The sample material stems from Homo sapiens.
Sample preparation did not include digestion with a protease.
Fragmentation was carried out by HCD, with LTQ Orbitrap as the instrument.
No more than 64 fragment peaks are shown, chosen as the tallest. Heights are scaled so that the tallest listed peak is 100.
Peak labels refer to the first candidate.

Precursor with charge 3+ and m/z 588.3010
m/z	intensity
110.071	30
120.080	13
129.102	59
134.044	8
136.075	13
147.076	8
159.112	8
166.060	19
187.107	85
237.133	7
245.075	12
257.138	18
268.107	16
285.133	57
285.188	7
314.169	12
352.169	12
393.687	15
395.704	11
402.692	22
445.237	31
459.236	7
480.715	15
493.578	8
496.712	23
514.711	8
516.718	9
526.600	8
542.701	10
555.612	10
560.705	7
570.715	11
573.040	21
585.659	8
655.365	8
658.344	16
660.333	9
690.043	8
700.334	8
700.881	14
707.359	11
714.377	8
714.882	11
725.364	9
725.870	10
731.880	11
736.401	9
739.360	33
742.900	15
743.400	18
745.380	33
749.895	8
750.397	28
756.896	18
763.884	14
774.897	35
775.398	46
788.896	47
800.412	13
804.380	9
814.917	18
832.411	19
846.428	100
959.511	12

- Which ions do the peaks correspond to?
  187.107 -> y2; 658.344 -> y6; 745.380 -> y7; 846.428 -> y8; 959.511 -> y9; 763.884 -> y13++; 832.411 -> y14++; 237.133 -> b2; 352.169 -> b5++; 804.380 -> b6; 402.692 -> b6++; 459.236 -> b7++; 739.360 -> b12++; 788.896 -> b13++; 731.880 -> y13-CH4SO++; 800.412 -> y14-CH4SO++; 393.687 -> b6-H2O++; 110.071 -> imm H; 136.075 -> imm Y

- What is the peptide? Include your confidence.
  - VHRYM(+15.99)TITSERSVPA 99%

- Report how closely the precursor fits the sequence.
  Theoretical m/z 588.3017; mass error -1.2 ppm.

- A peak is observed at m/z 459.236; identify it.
  The ion b7++ gives the peak at m/z 459.236; it corresponds to the first 7 residues (VHRYMTI), charge 2+.